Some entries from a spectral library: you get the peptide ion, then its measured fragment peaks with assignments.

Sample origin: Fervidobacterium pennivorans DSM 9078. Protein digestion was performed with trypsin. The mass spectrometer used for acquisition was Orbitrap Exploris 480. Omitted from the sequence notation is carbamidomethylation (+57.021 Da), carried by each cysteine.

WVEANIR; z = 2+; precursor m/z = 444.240
120.08	6	?
127.09	2	?
129.10	9	?
130.07	13	?
130.09	2	?
132.08	17	?
136.08	2	?
142.07	2	?
144.08	2	?
147.11	2	?
156.08	2	?
158.09	3	y1-NH3
159.09	61	imm W
160.08	5	?
170.06	49	?
175.12	15	y1
184.11	2	?
186.09	1	internal AN
186.13	12	?
187.09	11	?
188.07	2	?
196.11	3	?
198.13	1	?
200.14	2	internal NI-CO
201.12	2	?
213.14	11	?
226.54	10	?
226.57	2	?
228.13	1	internal NI
241.13	37	?
258.16	50	a2
269.13	11	?
271.17	4	y2-NH3
286.16	5	b2
288.20	2	y2
297.12	2	internal EAN-H2O
315.13	5	internal EAN
315.17	2	?
341.02	2	?
344.17	2	?
359.03	2	?
370.17	1	?
382.21	2	?
385.22	3	y3-NH3
398.17	2	?
400.22	1	?
402.24	5	y3
416.22	10	?
421.73	2	?
428.21	1	internal EANI
435.72	4	precursor-NH3²⁺
456.26	2	y4-NH3
473.28	30	y4
584.31	17	y5-H2O
585.31	7	?
602.32	100	y5
612.31	2	?
656.37	1	?
668.32	1	?
701.39	62	y6
711.38	2	?
755.34	2	?
756.39	8	?
757.41	2	?
Match probability: 0.99

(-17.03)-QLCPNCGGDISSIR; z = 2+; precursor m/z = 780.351
120.08	14	?
129.10	32	?
133.04	100	imm C(cam)
136.08	15	?
149.07	8	?
167.08	7	?
172.12	9	?
175.12	28	y1
184.11	11	internal PN-CO
197.13	9	a2
200.14	7	?
201.12	15	internal IS
212.10	36	internal PN
217.14	34	?
225.12	12	b2
226.55	12	?
229.12	15	internal DI
233.16	13	?
245.13	10	?
261.16	11	?
273.13	11	?
274.10	9	?
292.08	11	?
301.12	8	?
342.20	7	?
360.16	24	?
372.13	16	internal CPN
375.24	12	y3
385.15	31	b3
388.19	9	?
421.17	8	?
422.17	10	?
462.27	28	y4
517.25	9	?
534.26	8	?
535.26	18	?
575.35	28	y5
584.18	8	?
588.28	30	y11²⁺
589.27	8	?
601.20	10	internal PNCGGD
620.35	9	?
667.30	10	?
668.29	8	y12²⁺
690.38	10	y6
747.40	18	y7
756.28	9	b6
763.35	7	?
765.39	8	?
804.42	61	y8
871.47	10	?
872.46	8	?
964.45	51	y9
981.46	14	?
1078.50	27	y10
1089.46	8	?
1110.50	10	?
1158.52	16	y11-NH3
1159.51	9	?
1175.55	75	y11
1189.55	9	?
1239.54	8	?
1262.70	13	?
1425.64	10	?
Match probability: 0.99

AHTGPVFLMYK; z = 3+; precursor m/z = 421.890
120.08	100	imm F
129.10	17	y1-H2O
130.09	11	y1-NH3
136.08	9	imm Y
136.09	1	?
147.11	24	y1
169.13	8	internal PV-CO
175.12	1	?
181.11	3	a2
192.08	4	?
197.13	2	internal PV
209.10	18	b2
210.60	2	?
217.14	7	internal LM-CO
218.62	6	?
222.09	2	?
226.53	1	?
226.55	11	?
232.61	4	b5²⁺
233.16	11	internal FL-CO
239.11	3	internal HT
245.13	7	internal LM
247.14	1	internal VF
248.11	1	?
256.13	2	internal TGP
261.16	15	internal FL
267.12	13	internal MY-CO
268.15	6	?
292.17	5	?
295.11	3	internal MY
296.14	2	internal HTG
305.13	2	?
306.12	5	?
310.18	35	y2
322.19	3	?
323.14	3	?
324.13	5	?
327.20	2	?
338.18	1	?
341.68	1	?
347.18	2	?
349.16	8	b4-H2O
355.20	2	internal TGPV
367.17	37	b4
377.16	2	?
381.22	6	?
392.20	4	internal FLM
436.23	2	a5
441.22	26	y3
446.21	3	b5-H2O
464.22	7	b5
485.25	10	?
517.29	3	?
535.30	13	a6
545.28	10	b6-H2O
554.30	19	y4
563.29	17	b6
584.32	3	?
636.35	2	?
664.34	7	?
682.37	4	a7
692.35	3	b7-H2O
701.37	16	y5
710.36	6	b7
Match probability: 0.99

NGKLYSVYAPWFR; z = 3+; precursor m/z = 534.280
120.08	35	imm F
128.11	6	?
129.10	24	?
136.08	100	imm Y
141.10	5	?
147.11	11	?
157.10	8	?
157.13	9	?
159.09	15	imm W
173.13	11	?
175.12	21	y1
199.18	12	?
200.14	6	?
201.12	11	?
205.10	10	?
207.11	6	?
226.08	12	?
226.16	5	?
226.55	27	?
227.18	9	?
233.13	17	?
244.09	13	?
244.16	18	?
260.09	6	?
261.12	7	?
272.17	5	a3
284.14	9	internal PW
294.14	11	?
303.16	28	y4²⁺
322.19	9	y2
364.21	5	?
375.20	6	?
379.16	6	?
402.28	10	?
407.15	5	?
506.27	26	?
508.27	18	y3
517.31	7	?
588.29	6	y4-NH3
596.32	5	?
605.32	57	y4
611.34	11	?
630.37	5	?
663.35	8	?
676.36	21	y5
710.37	10	?
724.42	12	?
725.40	14	?
727.41	16	?
762.41	15	b7
781.93	6	?
782.43	9	?
790.38	5	?
807.37	10	?
808.39	5	?
830.45	5	?
837.50	7	?
838.96	23	?
839.44	32	?
894.47	12	?
902.98	13	?
918.44	12	?
970.45	8	?
1031.53	6	?
Match probability: 0.99